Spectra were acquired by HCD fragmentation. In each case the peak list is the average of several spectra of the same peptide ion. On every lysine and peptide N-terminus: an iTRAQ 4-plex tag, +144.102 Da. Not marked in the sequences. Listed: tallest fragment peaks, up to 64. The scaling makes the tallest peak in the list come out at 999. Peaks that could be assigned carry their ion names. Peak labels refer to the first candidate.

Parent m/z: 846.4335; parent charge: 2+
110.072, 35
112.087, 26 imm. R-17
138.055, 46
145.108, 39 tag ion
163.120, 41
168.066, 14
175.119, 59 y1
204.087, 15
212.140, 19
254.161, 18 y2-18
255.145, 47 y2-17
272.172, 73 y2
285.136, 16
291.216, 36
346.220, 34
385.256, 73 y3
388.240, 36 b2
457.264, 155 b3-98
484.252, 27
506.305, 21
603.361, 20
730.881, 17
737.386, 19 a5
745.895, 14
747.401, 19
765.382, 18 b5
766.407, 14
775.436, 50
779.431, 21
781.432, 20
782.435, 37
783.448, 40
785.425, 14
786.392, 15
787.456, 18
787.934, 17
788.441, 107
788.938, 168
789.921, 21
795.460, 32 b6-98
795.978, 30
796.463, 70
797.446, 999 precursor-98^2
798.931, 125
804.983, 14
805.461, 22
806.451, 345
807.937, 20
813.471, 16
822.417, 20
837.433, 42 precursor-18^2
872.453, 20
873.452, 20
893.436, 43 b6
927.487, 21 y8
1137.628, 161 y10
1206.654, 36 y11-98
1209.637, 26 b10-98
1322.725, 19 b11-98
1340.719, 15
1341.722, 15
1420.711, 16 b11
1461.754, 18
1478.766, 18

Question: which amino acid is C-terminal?
Residue: arginine (R).

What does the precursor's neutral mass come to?
By the relation M = (m/z − 1.00728) × 2, M is 1690.852 Da.

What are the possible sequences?
SRS(ph)PLQPTSEIPR 99%

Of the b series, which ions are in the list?
b2, b5, b6 and b11.

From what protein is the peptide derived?
E3 ubiquitin-protein ligase RLIM (Rlim, Q9WTV7), residues 227 to 239.

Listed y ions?
y1, y2, y3, y8 and y10.